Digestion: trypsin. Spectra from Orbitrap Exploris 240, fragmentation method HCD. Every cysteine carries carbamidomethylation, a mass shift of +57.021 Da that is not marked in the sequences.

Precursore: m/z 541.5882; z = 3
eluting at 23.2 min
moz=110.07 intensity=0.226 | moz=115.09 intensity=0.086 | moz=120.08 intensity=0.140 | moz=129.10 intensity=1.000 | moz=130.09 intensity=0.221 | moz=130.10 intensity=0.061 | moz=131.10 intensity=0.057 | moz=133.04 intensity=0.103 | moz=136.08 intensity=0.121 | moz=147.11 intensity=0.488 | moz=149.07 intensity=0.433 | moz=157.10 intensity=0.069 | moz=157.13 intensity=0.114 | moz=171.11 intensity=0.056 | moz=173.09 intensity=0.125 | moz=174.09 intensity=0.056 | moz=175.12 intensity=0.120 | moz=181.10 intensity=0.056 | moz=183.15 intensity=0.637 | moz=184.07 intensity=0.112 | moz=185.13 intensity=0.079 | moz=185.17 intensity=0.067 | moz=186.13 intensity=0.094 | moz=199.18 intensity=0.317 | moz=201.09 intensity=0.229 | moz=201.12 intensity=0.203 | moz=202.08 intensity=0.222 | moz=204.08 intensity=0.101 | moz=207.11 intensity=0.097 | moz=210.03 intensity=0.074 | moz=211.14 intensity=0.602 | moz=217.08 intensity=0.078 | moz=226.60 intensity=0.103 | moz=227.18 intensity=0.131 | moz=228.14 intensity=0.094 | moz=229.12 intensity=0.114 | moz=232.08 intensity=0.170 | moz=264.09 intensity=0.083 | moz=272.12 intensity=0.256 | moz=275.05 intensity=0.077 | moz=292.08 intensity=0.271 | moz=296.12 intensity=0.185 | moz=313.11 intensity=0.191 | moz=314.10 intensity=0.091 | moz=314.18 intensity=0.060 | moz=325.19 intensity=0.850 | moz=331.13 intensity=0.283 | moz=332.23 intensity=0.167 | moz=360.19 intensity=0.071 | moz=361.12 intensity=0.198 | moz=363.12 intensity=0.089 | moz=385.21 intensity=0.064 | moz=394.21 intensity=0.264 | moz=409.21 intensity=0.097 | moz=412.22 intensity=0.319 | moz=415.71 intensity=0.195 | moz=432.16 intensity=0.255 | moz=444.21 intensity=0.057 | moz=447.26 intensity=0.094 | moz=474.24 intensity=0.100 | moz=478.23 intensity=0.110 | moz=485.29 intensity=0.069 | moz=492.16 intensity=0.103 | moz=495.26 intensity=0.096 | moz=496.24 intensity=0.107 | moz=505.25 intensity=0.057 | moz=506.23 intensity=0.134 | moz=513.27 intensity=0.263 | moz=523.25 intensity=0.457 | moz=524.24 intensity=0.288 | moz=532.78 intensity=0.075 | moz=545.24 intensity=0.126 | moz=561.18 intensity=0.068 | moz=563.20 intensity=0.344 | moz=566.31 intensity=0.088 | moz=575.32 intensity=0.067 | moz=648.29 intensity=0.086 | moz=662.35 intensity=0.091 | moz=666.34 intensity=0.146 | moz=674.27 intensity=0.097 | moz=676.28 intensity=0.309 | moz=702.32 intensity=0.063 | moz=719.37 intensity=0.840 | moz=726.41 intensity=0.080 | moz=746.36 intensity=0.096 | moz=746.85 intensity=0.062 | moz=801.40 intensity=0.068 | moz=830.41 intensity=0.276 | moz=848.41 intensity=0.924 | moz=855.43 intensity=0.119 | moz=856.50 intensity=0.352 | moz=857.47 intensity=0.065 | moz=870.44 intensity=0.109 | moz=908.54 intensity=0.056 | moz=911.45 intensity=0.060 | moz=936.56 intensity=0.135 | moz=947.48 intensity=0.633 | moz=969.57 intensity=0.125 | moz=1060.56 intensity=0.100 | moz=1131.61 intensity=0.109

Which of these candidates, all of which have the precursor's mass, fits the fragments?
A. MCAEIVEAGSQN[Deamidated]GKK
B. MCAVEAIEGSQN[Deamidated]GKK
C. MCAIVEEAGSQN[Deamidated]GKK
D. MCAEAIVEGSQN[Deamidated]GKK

D; MCAEAIVEGSQN[Deamidated]GKK.

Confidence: confident, 99%
Peak labels: 129.10 -> y1-H2O | 130.09 -> y1-NH3 | 133.04 -> imm C(cam) | 147.11 -> y1 | 264.09 -> a2 | 272.12 -> int(AEA) | 292.08 -> b2 | 313.11 -> int(SQN[Deamidated]-H2O) | 331.13 -> int(SQN[Deamidated]) | 332.23 -> y3 | 360.19 -> y7²⁺ | 361.12 -> int(CAE) | 363.12 -> b3 | 385.21 -> int(AEAI) | 415.71 -> y8-H2O²⁺ | 432.16 -> int(CAEA) | 447.26 -> y4 | 474.24 -> y9²⁺ | 492.16 -> b4 | 563.20 -> b5 | 566.31 -> y11²⁺ | 648.29 -> a6 | 662.35 -> y6 | 666.34 -> y13²⁺ | 676.28 -> b6 | 719.37 -> y7 | 746.36 -> y14²⁺ | 830.41 -> y8-H2O | 848.41 -> y8 | 947.48 -> y9 | 1060.56 -> y10 | 1131.61 -> y11